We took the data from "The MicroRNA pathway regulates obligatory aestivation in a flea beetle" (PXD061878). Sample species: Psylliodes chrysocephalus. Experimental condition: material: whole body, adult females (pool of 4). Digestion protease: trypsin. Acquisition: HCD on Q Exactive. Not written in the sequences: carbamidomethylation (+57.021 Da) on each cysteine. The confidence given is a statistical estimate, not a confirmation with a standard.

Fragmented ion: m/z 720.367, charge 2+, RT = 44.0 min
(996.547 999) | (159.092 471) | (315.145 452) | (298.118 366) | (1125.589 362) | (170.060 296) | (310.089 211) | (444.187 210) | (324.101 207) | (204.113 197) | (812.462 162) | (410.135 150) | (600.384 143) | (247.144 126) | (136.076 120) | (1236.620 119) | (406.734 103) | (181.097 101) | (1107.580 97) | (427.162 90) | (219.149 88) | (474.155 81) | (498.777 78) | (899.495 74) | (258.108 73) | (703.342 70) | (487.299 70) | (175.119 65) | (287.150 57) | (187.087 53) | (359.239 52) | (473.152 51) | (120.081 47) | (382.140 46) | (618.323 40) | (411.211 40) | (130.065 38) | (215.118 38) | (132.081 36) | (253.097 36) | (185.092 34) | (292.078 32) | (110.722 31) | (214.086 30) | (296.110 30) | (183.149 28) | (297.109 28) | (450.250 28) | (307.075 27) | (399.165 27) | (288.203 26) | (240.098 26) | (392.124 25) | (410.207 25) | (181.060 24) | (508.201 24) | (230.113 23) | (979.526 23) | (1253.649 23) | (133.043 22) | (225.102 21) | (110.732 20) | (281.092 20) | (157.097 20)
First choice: WQEPSPDIQALR
Reliability: firm
Formula: C64H98N18O20 | Calculated mass: 1438.7205 Da | Bonds covered: 10 of 11 | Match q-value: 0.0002 | Neutral mass: 1438.719 Da | Order not shown by the fragments: P6-D7
Annotated peaks: 175.12 (y(1)) | 288.20 (y(2)) | 359.24 (y(3)) | 487.30 (y(4)) | 600.38 (y(5)) | 812.46 (y(7)) | 406.73 (y(7) 2+) | 899.50 (y(8)) | 450.25 (y(8) 2+) | 996.55 (y(9)) | 498.78 (y(9) 2+) | 1125.59 (y(10)) | 1253.65 (y(11)) | 315.15 (b(2)) | 444.19 (b(3)) | 979.53 (y(9)-NH3) | 1107.58 (y(10)-H2O) | 1236.62 (y(11)-NH3) | 618.32 (y(11)-H2O 2+) | 298.12 (b(2)-NH3) | 427.16 (b(3)-NH3) | 287.15 (a(2)) | 157.10 (internal-PS-CO) | 185.09 (internal-PS) | 230.11 (internal-QE-CO) | 240.10 (internal-QE-H2O) | 258.11 (internal-QE) | 159.09 (immonium W)